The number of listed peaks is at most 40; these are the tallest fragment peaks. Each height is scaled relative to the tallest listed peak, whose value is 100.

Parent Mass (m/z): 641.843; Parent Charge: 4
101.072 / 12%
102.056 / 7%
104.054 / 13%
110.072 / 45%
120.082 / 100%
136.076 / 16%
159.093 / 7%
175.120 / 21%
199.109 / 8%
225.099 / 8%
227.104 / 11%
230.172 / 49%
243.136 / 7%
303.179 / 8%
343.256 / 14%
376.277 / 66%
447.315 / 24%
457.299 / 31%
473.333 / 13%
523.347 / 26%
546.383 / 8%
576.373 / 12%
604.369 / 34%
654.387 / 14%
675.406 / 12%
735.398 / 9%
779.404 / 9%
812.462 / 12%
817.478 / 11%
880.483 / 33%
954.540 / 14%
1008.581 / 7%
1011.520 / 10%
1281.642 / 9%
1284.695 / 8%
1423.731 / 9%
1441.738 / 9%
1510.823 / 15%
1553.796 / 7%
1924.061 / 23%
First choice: [TMT6plex]-AGFQAIHLSEINFQALYEQR [probable]
Modifications: a TMT 6/10/11-plex tag on the N-terminus | Chemical formula: C114[13C]4H179N30[15N]O33 | Matched intensity: 42% | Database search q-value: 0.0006 | Source protein: Protein-export protein SecB (secB, Q0KET5) | Residues: 125-144 | Taxon: Cupriavidus necator | Observed mass: 2563.343 Da | Order not shown by the fragments: A1-I6, L8-E10, I11-N12, F13-Q14, A15-E18
Explained peaks:
101.072 / 12% = immonium Q
102.056 / 7% = immonium E
104.054 / 13% = ?
110.072 / 45% = immonium H
120.082 / 100% = immonium F
136.076 / 16% = immonium Y
159.093 / 7% = ?
175.120 / 21% = y1
199.109 / 8% = ?
225.099 / 8% = ?
227.104 / 11% = ?
230.172 / 49% = intact tag
243.136 / 7% = ?
303.179 / 8% = y2
343.256 / 14% = ?
376.277 / 66% = ?
447.315 / 24% = ?
457.299 / 31% = ?
473.333 / 13% = ?
523.347 / 26% = ?
546.383 / 8% = ?
576.373 / 12% = ?
604.369 / 34% = ?
654.387 / 14% = ?
675.406 / 12% = ?
735.398 / 9% = ?
779.404 / 9% = y6
812.462 / 12% = ?
817.478 / 11% = b6
880.483 / 33% = ?
954.540 / 14% = b7
1008.581 / 7% = ?
1011.520 / 10% = ?
1281.642 / 9% = y10
1284.695 / 8% = ?
1423.731 / 9% = ?
1441.738 / 9% = ?
1510.823 / 15% = b12
1553.796 / 7% = ?
1924.061 / 23% = ?

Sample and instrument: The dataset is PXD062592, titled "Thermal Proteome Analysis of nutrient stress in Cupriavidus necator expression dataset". The sample comes from Cupriavidus necator H16. The digesting enzyme was trypsin. Spectrometer: Q Exactive. The software merged each recognised isotope cluster into one peak at charge 1.